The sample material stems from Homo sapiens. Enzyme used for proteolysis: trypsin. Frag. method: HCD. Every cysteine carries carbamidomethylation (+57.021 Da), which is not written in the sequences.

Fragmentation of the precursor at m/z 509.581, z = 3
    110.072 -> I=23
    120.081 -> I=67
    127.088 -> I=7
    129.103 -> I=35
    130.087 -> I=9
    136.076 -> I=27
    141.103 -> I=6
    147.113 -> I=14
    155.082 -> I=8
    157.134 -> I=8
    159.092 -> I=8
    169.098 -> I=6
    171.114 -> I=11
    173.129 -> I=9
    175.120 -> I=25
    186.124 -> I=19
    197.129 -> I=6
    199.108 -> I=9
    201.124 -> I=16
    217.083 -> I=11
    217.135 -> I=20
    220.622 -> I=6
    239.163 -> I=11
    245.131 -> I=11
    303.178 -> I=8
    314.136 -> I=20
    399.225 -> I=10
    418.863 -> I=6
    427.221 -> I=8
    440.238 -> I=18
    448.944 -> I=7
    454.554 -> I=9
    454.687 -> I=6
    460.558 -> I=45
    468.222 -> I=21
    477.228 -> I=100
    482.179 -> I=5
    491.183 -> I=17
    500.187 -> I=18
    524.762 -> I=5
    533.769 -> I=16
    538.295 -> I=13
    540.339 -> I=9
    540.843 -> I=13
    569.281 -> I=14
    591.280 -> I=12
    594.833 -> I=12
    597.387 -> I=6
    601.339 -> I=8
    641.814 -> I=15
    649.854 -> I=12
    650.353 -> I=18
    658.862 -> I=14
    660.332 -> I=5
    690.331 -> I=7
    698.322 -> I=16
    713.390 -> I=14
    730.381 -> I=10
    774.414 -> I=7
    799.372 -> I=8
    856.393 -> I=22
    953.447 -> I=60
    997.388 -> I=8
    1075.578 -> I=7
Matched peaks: 175.120 [y1], 303.178 [y2], 440.238 [y3], 220.622 [y3++], 569.281 [y4], 698.322 [y5], 799.372 [y6], 856.393 [y7], 953.447 [y8], 477.228 [y8++], 533.769 [y9++], 591.280 [y10++], 690.331 [y12++], 460.558 [y12+++], 245.131 [b2], 468.222 [y8-H2O++], 524.762 [y9-H2O++], 217.135 [a2], 127.088 [int. PG-CO], 155.082 [int. PG], 171.114 [int. PT-CO], 199.108 [int. PT], 217.083 [int. TD], 314.136 [int. PTD], 427.221 [int. PTDL], 110.072 [H immonium], 120.081 [F immonium]
Possible peptides:
  FPTDLPGTEEHQR, 99%
Modifications: none
Chemical formula: C66H99N19O23
Bonds covered: 12 of 12
From protein: Potassium voltage-gated channel subfamily B member 2 (KCNB2, Q92953)
Residues: 633-645
Organism: Homo sapiens
Observed mass: 1525.721 Da